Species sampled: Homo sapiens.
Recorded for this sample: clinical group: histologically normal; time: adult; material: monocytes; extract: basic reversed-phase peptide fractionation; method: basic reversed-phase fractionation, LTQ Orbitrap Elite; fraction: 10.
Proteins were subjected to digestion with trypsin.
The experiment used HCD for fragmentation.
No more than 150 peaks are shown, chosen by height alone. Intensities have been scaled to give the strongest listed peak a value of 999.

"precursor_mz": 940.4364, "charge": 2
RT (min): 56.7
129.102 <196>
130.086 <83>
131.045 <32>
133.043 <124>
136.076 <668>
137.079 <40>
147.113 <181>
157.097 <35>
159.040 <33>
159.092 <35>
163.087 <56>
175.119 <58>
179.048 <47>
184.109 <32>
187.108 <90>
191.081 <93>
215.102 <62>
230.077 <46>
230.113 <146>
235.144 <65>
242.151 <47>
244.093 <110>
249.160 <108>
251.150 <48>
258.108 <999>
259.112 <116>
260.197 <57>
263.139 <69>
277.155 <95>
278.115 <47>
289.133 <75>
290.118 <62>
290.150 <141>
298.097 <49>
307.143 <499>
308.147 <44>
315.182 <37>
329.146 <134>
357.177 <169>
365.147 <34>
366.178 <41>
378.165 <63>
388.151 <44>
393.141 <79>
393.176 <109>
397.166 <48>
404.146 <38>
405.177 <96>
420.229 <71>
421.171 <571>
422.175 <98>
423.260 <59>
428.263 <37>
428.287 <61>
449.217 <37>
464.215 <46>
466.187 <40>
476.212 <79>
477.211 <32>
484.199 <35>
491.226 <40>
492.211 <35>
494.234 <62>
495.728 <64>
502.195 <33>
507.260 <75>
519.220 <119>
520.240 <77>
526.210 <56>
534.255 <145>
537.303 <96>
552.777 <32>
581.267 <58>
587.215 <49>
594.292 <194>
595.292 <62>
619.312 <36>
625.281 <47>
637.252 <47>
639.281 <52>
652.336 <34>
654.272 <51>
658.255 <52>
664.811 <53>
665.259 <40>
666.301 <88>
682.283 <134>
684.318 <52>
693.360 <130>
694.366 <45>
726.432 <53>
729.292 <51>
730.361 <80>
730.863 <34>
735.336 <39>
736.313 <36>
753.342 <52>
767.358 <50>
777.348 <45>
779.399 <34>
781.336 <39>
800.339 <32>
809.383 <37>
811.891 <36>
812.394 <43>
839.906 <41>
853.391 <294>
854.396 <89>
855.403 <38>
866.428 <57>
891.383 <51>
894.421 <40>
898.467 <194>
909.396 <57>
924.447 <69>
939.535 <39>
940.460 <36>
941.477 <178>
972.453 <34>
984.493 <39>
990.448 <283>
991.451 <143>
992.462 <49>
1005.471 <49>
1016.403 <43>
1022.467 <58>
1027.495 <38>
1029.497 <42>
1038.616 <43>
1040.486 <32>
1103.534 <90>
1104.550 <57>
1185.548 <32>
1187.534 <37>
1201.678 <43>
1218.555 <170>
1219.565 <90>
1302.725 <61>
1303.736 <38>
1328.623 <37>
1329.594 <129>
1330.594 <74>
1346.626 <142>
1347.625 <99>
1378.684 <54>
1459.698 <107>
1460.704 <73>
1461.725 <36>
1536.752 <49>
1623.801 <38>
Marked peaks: 147.113 [y1+], 307.143 [y2+], 420.229 [y3+], 507.260 [y4+], 594.292 [y5+], 693.360 [y6+], 853.391 [y7+], 990.448 [y8+], 495.728 [y8++], 1103.534 [y9+], 1218.555 [y10+], 1346.626 [y11+], 1459.698 [y12+], 730.361 [y12++], 811.891 [y13++], 159.040 [b1+], 258.108 [b2+], 421.171 [b3+], 534.255 [b4+], 777.348 [b6+], 129.102 [y1-H2O+], 130.086 [y1-NH3+], 289.133 [y2-H2O+], 290.118 [y2-NH3+], 1329.594 [y11-NH3+], 664.811 [y11-H2O++], 131.045 [a1+], 230.113 [a2+], 393.176 [a3+], 187.108 [internal-VS], 235.144 [internal-VY-CO], 242.151 [internal-LQ], 244.093 [internal-QD], 249.160 [internal-YL-CO], 251.150 [internal-IH], 263.139 [internal-VY], 277.155 [internal-YL], 298.097 [internal-HC[+57.0215]], 357.177 [internal-LQD], 366.178 [internal-DIH], 397.166 [internal-HC[+57.0215]V], 484.199 [internal-HC[+57.0215]VS], 494.234 [internal-QDIH], 520.240 [internal-YLQD], 526.210 [internal-DIHC[+57.0215]], 133.043 [Imm-C(cam)], 136.076 [Imm-Y], 137.079 [Imm-Y iso1], 259.112 [b2+ iso1], 308.147 [y2+ iso1], 422.175 [b3+ iso1], 595.292 [y5+ iso1], 694.366 [y6+ iso1], 730.863 [y12++ iso1], 812.394 [y13++ iso1], 854.396 [y7+ iso1], 855.403 [y7+ iso2], 991.451 [y8+ iso1], 992.462 [y8+ iso2], 1219.565 [y10+ iso1], 1330.594 [y11-NH3+ iso1], 1347.625 [y11+ iso1], 1460.704 [y12+ iso1]
Assignment: [+43.0058]-DVYLQDIHC[+57.0215]VSSLC[+57.0215]K
Confidence in the match: confident
Modified residues: carbamylation on the N-terminus, carbamidomethylation on C9 and carbamidomethylation on C14; Elemental formula: C79H126N22O27S2; Calculated monoisotopic mass: 1878.8604 Da; Precursor mass error: -1.2 ppm; Intensity explained: 63%; From protein: Rho GTPase-activating protein 30 (ARHGAP30, Q7Z6I6); Position in protein: 81-95; Organism: Homo sapiens